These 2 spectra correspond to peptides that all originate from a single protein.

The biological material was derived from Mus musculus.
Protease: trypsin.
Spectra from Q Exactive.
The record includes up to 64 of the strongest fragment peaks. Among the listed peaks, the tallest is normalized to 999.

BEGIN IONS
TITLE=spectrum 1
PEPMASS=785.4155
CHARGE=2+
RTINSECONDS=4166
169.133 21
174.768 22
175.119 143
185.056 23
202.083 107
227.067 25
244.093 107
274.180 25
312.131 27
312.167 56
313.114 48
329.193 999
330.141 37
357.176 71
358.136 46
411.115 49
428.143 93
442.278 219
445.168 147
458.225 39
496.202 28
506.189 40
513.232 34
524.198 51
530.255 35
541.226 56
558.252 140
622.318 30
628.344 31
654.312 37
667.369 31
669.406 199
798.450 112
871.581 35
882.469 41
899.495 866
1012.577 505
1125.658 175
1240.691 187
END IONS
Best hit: SNQDLITENLLPGR (99%)
Fragment matches: 329.193 y3, 899.495 y8, 1012.577 y9, 442.278 y4, 669.406 y6, 1240.691 y11, 1125.658 y10, 445.168 b4, 175.119 y1, 558.252 b5, 798.450 y7, 202.083 b2, 244.093 internal QD, 428.143 b4-NH3, 357.176 internal QDL, 312.167 y3-NH3, 541.226 b5-NH3, 313.114 b3-NH3, 358.136 internal NQD, 882.469 y8-NH3, 458.225 internal ITEN, 330.141 b3, 654.312 b6-NH3, 530.255 a5, 312.131 b3-H2O, 185.056 b2-NH3

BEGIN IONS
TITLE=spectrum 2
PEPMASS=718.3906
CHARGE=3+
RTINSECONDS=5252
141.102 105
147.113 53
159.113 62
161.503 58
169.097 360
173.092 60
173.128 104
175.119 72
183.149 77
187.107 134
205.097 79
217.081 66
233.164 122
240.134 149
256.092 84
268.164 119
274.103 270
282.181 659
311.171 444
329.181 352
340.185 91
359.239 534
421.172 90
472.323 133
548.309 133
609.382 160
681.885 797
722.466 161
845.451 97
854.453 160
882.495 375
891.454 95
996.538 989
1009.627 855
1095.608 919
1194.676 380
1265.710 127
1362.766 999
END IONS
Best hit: VSLFGTDAPAVVNC[Carbamidomethyl]LHILAR (99%)
Fragment matches: 1362.766 y12, 996.538 y8, 1095.608 y9, 681.885 y12²⁺, 282.181 b3-H2O, 359.239 y3, 1194.676 y10, 882.495 y7, 169.097 b2-H2O, 274.103 internal GTD, 722.466 y6, 609.382 y5, 240.134 internal APA, 187.107 b2, 548.309 y9²⁺, 472.323 y4, 1265.710 y11, 268.164 internal PAV, 421.172 internal FGTD, 256.092 internal GTD-H2O, 205.097 internal FG, 175.119 y1, 217.081 internal TD, 159.113 a2

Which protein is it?
Ryanodine receptor 1 (Ryr1, E9PZQ0).